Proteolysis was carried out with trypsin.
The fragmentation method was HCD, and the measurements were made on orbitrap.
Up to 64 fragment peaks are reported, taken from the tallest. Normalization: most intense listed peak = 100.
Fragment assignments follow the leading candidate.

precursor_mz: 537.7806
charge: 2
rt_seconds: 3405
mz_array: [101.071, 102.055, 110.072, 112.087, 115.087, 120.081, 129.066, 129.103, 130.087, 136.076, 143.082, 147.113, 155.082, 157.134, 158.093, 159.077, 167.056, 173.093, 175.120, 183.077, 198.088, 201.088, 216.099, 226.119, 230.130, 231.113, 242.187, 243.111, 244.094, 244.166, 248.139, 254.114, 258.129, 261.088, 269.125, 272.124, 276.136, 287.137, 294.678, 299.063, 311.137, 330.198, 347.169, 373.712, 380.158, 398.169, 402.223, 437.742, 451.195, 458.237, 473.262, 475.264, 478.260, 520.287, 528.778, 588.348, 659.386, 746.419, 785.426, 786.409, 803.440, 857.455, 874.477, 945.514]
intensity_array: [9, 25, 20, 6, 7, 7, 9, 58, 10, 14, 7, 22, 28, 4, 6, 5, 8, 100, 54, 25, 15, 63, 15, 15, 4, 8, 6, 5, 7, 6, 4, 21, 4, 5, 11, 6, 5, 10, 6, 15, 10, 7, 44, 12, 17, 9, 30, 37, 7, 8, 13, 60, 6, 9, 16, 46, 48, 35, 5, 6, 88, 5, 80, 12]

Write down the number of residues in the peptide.
The peptide has 11 residues.

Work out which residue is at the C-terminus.
R = arginine.

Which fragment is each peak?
[(175.120, "y1 +R"), (347.169, "y3 +GD"), (475.264, "y4 +K"), (588.348, "y5 +L"), (294.678, "y5++"), (659.386, "y6 +A"), (330.198, "y6++"), (746.419, "y7 +S"), (373.712, "y7++"), (803.440, "y8 +G"), (402.223, "y8++"), (874.477, "y9 +A"), (437.742, "y9++"), (945.514, "y10 +A"), (473.262, "y10++"), (201.088, "b2 +EA"), (272.124, "b3 +A"), (158.093, "y1-NH3"), (458.237, "y4-NH3"), (786.409, "y8-NH3"), (857.455, "y9-NH3"), (183.077, "b2-H2O"), (254.114, "b3-H2O"), (311.137, "b4-H2O"), (398.169, "b5-H2O"), (102.055, "a1"), (173.093, "a2"), (528.778, "parent-H2O++"), (101.071, "internal-AG-CO"), (115.087, "internal-AA-CO"), (129.066, "internal-AG"), (143.082, "internal-AA"), (159.077, "internal-SA"), (198.088, "internal-AGS-H2O"), (216.099, "internal-AGS"), (242.187, "internal-LK"), (287.137, "internal-AAGS"), (112.087, "imm. R-NH3")]

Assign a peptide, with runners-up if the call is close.
EAAGSALKGDR
Certainty: very high, 99%

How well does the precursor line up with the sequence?
We calculate m/z 537.7805, so the error is +0.1 ppm.

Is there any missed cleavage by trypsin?
1 altogether: after K8.

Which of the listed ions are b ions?
b2 and b3.